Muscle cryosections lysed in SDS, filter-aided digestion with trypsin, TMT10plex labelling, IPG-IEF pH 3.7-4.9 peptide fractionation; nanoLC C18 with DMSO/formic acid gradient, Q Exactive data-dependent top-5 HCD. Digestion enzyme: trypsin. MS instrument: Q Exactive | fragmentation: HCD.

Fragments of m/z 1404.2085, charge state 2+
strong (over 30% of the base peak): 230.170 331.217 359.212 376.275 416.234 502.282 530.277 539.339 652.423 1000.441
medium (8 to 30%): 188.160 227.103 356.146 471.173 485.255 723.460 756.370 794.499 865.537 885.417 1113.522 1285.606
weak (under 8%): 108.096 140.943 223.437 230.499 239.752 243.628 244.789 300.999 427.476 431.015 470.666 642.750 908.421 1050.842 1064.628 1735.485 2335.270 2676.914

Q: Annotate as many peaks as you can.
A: 230.170 = intact tag | 530.277 = b3+ | 376.275 = y1+ | 1000.441 = b7+ | 539.339 = y2+ | 502.282 = a3+ | 359.212 = b1+ | 652.423 = y3+ | 416.234 = b2+ | 331.217 = a1+ | 865.537 = y6+ | 723.460 = y4+ | 885.417 = b6+ | 756.370 = b5+ | 227.103 = internal PE | 794.499 = y5+ | 471.173 = internal PEED | 1113.522 = b8+ | 1285.606 = b10+ | 356.146 = internal PEE | 1064.628 = y8+

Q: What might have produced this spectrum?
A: (+229.16)-EGNPEEDITADQTNAQAAALYK(+229.16) (99%)

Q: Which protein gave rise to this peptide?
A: Macrophage-capping protein (Capg, Q99LB4), residues 233 to 254.